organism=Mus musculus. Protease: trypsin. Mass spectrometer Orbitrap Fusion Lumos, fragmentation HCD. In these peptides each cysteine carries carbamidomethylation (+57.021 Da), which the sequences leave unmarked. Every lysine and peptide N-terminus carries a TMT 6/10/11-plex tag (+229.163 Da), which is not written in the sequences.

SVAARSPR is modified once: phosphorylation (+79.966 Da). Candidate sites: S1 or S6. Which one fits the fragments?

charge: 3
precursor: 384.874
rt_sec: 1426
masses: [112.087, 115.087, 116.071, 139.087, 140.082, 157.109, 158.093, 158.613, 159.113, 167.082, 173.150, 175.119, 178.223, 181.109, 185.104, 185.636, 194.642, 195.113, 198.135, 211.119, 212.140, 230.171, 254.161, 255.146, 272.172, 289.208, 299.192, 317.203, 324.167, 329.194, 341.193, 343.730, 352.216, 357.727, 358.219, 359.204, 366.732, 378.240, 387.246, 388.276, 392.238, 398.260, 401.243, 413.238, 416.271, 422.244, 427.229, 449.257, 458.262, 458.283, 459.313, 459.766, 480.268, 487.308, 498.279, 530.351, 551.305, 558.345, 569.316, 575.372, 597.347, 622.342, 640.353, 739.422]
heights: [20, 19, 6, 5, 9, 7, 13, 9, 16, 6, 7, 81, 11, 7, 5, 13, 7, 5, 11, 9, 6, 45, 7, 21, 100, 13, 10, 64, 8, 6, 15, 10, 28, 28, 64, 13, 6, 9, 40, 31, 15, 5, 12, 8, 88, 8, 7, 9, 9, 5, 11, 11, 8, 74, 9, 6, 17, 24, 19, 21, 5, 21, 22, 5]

Assigned site S6: SVAARS(ph)PR. Placement on S6 fits b1 at 317.203, b2 at 416.271 and b3 at 487.308; placement on S1 does not.

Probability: 0.98
Fragment matches: 112.087 imm(R-17), 157.109 y1-18, 158.093 y1-17, 175.119 y1, 230.171 tag ion, 254.161 y2-18, 255.146 y2-17, 272.172 y2, 289.208 a1, 317.203 b1, 341.193 y3-98, 352.216 parent-98^3, 357.727 b5^2, 388.276 a2, 392.238 b6-98^2, 398.260 b2-18, 416.271 b2, 459.313 a3, 487.308 b3, 530.351 a4, 558.345 b4